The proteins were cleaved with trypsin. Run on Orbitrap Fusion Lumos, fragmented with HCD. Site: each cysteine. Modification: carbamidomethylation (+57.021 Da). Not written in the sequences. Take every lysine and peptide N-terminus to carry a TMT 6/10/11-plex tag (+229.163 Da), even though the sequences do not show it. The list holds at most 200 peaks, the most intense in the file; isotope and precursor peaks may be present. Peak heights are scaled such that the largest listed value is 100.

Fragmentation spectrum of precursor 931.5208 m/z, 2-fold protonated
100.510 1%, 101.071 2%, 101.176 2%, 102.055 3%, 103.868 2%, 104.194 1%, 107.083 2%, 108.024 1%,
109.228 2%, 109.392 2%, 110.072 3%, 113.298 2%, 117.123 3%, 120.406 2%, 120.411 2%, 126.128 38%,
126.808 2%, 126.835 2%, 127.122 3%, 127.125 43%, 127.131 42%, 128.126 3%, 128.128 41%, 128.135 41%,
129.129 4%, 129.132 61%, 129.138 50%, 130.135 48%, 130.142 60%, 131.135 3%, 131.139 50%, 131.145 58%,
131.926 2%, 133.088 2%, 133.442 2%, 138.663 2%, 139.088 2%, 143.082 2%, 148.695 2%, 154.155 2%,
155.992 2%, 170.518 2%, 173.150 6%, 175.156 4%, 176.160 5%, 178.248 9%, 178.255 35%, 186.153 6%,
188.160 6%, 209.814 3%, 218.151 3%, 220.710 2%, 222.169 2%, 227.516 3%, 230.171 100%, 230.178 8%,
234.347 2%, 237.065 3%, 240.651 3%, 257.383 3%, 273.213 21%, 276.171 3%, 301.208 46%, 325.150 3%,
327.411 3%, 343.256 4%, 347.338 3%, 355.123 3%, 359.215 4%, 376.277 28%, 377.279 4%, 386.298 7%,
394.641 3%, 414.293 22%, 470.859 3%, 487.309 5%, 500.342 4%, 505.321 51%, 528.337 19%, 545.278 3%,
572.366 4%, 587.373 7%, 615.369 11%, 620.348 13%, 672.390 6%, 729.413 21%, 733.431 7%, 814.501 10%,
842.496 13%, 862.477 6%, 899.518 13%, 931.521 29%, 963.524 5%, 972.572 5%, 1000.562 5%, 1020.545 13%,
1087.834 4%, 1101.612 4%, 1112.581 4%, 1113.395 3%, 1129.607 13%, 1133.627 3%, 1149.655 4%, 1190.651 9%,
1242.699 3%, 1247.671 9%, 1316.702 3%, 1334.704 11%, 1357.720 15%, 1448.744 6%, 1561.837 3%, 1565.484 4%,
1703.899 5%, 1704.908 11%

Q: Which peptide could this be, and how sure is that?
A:
1. ALNSGGLGTEIDEK | 99%

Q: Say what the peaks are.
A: 230.171 = intact tag; 129.132 = tag reporter; 130.142 = tag reporter; 131.145 = tag reporter; 505.321 = y_2+; 129.138 = tag reporter; 131.139 = tag reporter; 130.135 = tag reporter; 301.208 = b_1+; 127.125 = tag reporter; 127.131 = tag reporter; 128.128 = tag reporter; 128.135 = tag reporter; 126.128 = tag reporter; 931.521 = precursor++; 376.277 = y_1+; 414.293 = b_2+; 729.413 = b_6+; 273.213 = a_1+; 528.337 = b_3+; 1357.720 = b_12+; 620.348 = y_3+; 1129.607 = b_10+; 842.496 = b_7+; 899.518 = b_8+; 1020.545 = y_7+; 615.369 = b_4+; 1334.704 = y_11+; 814.501 = a_7+; 1190.651 = y_9+; 1247.671 = y_10+; 733.431 = y_4+; 386.298 = a_2+; 587.373 = a_4+; 862.477 = y_5+; 672.390 = b_5+; 1448.744 = y_12+; 963.524 = y_6+; 1000.562 = b_9+; 487.309 = y_2-H2O+; 972.572 = a_9+; 500.342 = a_3+; 1112.581 = b_10-NH3+; 1101.612 = a_10+; 377.279 = y_1+ isotope; 129.129 = tag reporter; 1133.627 = y_8+; 131.135 = tag reporter; 1561.837 = y_13+; 1316.702 = y_11-H2O+; 1242.699 = b_11+; 128.126 = tag reporter; 102.055 = imm. E; 127.122 = tag reporter